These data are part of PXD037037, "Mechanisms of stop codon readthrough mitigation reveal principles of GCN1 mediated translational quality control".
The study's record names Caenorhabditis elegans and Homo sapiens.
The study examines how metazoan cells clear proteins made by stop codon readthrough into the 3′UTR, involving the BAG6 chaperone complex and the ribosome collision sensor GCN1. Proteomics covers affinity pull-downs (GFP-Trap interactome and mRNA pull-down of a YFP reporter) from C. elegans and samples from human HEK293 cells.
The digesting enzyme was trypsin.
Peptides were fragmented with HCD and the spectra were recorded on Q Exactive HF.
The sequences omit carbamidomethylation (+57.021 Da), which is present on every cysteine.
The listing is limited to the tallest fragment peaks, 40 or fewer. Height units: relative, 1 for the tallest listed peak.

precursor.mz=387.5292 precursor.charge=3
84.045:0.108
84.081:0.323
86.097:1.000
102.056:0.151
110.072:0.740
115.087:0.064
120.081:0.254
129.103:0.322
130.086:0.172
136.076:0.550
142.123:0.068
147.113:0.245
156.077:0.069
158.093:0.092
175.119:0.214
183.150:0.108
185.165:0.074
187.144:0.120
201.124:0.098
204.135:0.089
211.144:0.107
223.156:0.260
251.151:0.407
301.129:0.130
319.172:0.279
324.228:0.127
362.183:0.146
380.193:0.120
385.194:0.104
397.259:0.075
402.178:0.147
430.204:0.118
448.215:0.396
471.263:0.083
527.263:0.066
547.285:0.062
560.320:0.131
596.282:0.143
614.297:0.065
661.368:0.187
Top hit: HIEFSVEGSR
Conf.: 99%
Could also be: none
Mods: none | Formula: C50H77N15O17 | Calculated monoisotopic mass: 1159.5622 Da | Share of listed intensity explained: 58% | Cleavages seen: 7 of 9 | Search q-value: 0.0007 | Measured neutral mass: 1159.566 Da
Fragment ions:
m/z 86.097: imm(L/I)
m/z 110.072: imm(H)
m/z 251.151: b2
m/z 448.215: y4
m/z 319.172: y3
m/z 223.156: a2
m/z 120.081: imm(F)
m/z 175.119: y1
m/z 102.056: imm(E)
m/z 362.183: b3-H2O
m/z 596.282: b5-H2O
m/z 380.193: b3
m/z 430.204: y4-H2O
m/z 84.045: imm(E-H2O)
m/z 158.093: y1-NH3
m/z 527.263: b4
m/z 614.297: b5
m/z 547.285: y5